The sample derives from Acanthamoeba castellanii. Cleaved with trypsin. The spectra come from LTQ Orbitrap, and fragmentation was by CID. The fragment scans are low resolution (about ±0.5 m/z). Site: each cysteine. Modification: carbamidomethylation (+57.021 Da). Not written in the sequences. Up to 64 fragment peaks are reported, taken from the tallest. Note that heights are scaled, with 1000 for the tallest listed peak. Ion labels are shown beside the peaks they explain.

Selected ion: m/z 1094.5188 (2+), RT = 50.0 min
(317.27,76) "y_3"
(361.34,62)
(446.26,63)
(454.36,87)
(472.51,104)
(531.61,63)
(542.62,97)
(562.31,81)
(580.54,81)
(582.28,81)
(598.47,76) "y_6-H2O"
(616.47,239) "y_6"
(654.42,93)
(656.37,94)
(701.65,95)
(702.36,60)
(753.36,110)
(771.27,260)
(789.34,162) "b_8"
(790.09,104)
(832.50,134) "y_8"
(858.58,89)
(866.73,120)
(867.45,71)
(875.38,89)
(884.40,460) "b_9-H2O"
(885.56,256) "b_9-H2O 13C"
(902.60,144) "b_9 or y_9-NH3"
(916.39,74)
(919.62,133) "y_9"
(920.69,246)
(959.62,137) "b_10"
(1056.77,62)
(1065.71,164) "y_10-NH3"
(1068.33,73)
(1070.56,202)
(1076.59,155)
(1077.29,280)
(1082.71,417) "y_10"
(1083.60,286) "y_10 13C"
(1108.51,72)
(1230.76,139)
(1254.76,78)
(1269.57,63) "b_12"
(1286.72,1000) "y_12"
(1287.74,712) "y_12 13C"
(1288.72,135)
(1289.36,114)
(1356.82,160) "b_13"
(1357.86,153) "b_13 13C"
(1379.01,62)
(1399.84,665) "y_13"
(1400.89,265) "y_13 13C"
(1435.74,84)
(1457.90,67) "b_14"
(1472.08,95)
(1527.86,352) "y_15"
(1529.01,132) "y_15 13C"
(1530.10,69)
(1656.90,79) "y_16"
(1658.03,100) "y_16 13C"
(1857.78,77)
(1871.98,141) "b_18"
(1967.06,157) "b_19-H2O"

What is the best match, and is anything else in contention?
TAEETEGALGFYSTDGELLGK
ID confidence: 0.99
Lower-ranked matches: none in contention

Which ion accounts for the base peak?
Peak at m/z 1286.72, assigned y_12: the last 12 residues (GFYSTDGELLGK), charge 1+.

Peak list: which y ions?
y3, y6, y8, y9, y10, y12, y13, y15 and y16.